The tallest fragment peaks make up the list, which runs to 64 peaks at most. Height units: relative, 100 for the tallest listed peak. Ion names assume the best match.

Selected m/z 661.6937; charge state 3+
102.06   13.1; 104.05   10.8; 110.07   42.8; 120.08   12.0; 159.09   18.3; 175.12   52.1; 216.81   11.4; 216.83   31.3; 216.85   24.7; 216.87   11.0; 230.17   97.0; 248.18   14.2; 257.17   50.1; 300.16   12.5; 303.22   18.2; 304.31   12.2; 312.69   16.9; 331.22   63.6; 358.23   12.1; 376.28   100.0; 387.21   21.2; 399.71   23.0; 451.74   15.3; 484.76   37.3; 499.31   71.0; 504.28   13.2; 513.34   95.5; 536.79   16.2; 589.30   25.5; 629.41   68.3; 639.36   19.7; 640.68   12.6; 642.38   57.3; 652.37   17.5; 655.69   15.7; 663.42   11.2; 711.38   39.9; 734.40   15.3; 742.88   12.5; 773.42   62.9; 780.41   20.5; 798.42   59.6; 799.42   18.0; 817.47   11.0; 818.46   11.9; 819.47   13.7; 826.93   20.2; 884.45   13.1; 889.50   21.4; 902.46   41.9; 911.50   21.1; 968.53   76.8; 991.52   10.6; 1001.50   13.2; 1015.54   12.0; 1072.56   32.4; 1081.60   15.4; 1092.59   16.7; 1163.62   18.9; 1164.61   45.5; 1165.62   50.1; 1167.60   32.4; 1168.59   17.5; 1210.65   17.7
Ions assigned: 102.06 [imm(E)], 104.05 [imm(M)], 110.07 [imm(H)], 230.17 [tag ion], 257.17 [y2^2], 300.16 [internal-GLE], 303.22 [a1], 312.69 [y3-H2O^2], 331.22 [b1], 376.28 [y1], 387.21 [y4^2], 451.74 [y5^2], 499.31 [b3], 513.34 [y2], 536.79 [y7^2], 642.38 [y3], 655.69 [prec-H2O^3], 711.38 [b5], 742.88 [y11^2], 773.42 [y4], 780.41 [b6-H2O], 798.42 [b6], 826.93 [y13^2], 884.45 [y5-H2O], 902.46 [y5], 911.50 [b7], 968.53 [b8], 1015.54 [y6], 1072.56 [y7], 1081.60 [b9], 1210.65 [b10]
Rank 1: [TMT6plex]-TPAPDSLGLEMEHK[TMT6plex] - secure
Mods: a TMT 6/10/11-plex tag on the N-terminus and a TMT 6/10/11-plex tag on K14
Formula: C81[13C]8H145N19[15N]2O27S
Monoisotopic mass: 1982.0549 Da
Precursor error: +2.2 ppm
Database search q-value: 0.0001
Taxon: Rattus norvegicus
Observed mass: 1982.059 Da
Stretches of unproven order: P2-A3, P4-D5

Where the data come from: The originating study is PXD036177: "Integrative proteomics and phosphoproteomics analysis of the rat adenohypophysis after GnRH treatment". Biological source: Rattus norvegicus. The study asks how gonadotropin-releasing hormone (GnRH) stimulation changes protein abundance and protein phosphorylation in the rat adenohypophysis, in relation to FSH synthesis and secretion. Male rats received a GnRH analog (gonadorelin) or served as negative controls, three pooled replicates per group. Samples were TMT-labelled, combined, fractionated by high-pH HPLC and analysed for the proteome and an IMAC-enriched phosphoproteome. Proteins were digested with trypsin. Which instrument and fragmentation? Q Exactive HF and HCD.